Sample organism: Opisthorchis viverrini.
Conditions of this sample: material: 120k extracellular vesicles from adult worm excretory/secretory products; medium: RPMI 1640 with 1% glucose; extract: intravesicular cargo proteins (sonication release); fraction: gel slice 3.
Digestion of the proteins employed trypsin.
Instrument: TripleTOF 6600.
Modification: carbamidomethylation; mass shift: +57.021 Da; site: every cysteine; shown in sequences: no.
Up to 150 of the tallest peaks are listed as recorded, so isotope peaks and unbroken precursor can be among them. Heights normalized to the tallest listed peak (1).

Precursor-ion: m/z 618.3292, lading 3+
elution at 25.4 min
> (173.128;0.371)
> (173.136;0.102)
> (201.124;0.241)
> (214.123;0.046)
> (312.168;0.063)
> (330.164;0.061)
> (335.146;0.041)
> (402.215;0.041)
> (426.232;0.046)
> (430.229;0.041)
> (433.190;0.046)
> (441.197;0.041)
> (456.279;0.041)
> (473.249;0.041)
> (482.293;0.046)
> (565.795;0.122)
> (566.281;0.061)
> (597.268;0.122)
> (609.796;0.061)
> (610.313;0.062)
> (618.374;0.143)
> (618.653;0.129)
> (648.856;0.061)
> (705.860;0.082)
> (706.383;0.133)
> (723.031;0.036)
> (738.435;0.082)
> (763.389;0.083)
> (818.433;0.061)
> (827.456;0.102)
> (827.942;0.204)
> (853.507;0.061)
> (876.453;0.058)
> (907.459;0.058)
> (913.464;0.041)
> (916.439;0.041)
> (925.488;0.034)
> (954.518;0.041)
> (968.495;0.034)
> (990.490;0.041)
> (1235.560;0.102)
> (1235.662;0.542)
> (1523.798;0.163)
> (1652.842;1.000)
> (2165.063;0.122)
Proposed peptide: TVELDTLLDDKAVQHR
Match probability: 0.90
Modified residues: none; Formula: C79H133N23O28; Bond coverage: 8 of 15; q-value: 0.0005; Precursor neutral mass: 1851.966 Da; Order taken from the database: D5-L8, A12-Q14, H15-R16
Assignments: a2 (173.128) | b2 (201.124) | y2 (312.168) | b3 (330.164) | y5 (610.313) | y12²⁺ (705.860) | y6 (738.435) | y14-NH3²⁺ (818.433) | y15²⁺ (876.453) | y8 (968.495) | y13 (1523.798) | y14 (1652.842)